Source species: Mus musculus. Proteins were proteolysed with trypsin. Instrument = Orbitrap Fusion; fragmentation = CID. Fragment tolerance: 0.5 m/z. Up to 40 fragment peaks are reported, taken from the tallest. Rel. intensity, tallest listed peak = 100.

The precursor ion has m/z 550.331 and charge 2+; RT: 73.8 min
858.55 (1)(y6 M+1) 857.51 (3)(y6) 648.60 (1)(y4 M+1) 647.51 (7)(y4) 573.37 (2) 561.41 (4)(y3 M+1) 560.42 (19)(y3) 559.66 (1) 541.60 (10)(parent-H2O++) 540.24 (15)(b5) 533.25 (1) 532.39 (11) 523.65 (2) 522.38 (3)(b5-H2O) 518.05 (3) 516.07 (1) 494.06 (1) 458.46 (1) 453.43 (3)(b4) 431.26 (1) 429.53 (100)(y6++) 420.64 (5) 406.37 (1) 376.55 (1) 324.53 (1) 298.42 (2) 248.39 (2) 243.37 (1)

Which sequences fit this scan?
1) IEPLSPSK(tmt) [99%]